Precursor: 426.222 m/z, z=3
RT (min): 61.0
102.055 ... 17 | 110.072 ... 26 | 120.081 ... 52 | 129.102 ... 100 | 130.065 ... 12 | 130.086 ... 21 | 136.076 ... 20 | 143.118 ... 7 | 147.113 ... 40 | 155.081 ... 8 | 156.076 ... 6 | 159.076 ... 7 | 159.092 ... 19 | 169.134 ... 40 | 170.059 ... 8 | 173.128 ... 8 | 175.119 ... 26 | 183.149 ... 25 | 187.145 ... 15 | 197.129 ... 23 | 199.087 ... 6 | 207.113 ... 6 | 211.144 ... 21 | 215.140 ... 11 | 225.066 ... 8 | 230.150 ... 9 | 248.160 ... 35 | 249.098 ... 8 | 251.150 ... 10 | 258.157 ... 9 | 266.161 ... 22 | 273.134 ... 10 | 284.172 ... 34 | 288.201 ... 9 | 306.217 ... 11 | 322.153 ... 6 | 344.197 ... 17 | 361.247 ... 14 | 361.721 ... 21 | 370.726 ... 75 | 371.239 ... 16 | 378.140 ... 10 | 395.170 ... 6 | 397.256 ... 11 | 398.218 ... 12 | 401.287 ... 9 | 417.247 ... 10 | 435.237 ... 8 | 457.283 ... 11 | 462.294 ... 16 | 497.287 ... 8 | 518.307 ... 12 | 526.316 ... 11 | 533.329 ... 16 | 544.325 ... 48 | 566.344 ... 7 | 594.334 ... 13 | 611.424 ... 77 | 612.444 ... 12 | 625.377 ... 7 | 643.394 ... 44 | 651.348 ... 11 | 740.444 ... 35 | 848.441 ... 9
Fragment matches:
147.113 y1
248.160 y2
361.247 y3
462.294 y4
533.329 y5
848.441 y8
129.102 y1-H2O
130.086 y1-NH3
230.150 y2-H2O
273.134 a2
102.055 Imm-E
159.092 Imm-W
Rank 1: NWKDAEATLTK (99%)
Modifications: none | Calculated monoisotopic mass: 1275.6459 Da | Backbone bonds with an ion: 6 of 10 | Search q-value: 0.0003 | From protein: Sorting nexin-2 (DPMN_100729, A0A9D4LGF3) | Measured neutral mass: 1275.644 Da | Stretches of unproven order: N1-K3, D4-E6

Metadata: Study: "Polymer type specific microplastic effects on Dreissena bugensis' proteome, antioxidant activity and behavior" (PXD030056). Sample source (organism): Dreissena rostriformis bugensis. Recorded for this sample: material: digestive gland. Protein digestion was performed with trypsin. The experiment used Q Exactive HF-X as its mass spectrometer.